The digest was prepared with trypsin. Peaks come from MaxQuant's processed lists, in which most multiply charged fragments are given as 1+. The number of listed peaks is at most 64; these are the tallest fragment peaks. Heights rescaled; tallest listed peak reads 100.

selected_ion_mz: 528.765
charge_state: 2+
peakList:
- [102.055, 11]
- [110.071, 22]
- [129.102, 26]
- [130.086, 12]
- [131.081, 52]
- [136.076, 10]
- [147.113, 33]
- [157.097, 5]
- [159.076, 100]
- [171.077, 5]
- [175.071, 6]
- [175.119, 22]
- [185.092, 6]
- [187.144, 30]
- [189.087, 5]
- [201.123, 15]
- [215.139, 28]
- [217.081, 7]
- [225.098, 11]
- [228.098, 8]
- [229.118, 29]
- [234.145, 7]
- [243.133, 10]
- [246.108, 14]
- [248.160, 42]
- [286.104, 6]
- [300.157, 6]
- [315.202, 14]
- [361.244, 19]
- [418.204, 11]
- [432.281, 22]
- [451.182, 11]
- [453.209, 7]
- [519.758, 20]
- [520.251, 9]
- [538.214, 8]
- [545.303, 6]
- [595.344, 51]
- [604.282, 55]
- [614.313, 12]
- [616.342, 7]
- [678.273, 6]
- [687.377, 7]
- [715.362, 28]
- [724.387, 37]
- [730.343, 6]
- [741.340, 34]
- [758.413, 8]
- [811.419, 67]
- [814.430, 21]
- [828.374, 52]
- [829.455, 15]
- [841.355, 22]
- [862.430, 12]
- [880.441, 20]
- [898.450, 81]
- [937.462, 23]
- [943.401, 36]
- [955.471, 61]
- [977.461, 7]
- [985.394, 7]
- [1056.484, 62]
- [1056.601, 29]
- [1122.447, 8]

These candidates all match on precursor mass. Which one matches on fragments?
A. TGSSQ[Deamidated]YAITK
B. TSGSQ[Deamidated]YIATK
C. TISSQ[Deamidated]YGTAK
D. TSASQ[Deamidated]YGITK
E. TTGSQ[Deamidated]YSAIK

Final answer: A, TGSSQ[Deamidated]YAITK. Counting the matched b and y ions gives 11 for A, 9 for B, 3 for C, 5 for D and 2 for E.

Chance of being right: 0.99
Explained peaks: y1 = 147.113, y2 = 248.160, y3 = 361.244, y4 = 432.281, y5 = 595.344, y6 = 724.387, y7 = 811.419, y8 = 898.450, y9 = 955.471, b2 = 159.076, b3 = 246.108, y1-H2O = 129.102, y1-NH3 = 130.086, y8-H2O = 880.441, y9-H2O = 937.462, b3-H2O = 228.098, b7-H2O = 678.273, a2 = 131.081, precursor-H2O²⁺ = 519.758, precursor-NH3²⁺ = 520.251, internal-SS = 175.071, internal-IT-CO = 187.144, internal-SQ[Deamidated]-CO = 189.087, internal-IT = 215.139, internal-SQ[Deamidated] = 217.081, internal-SQ[Deamidated]YA = 451.182, Imm-Y = 136.076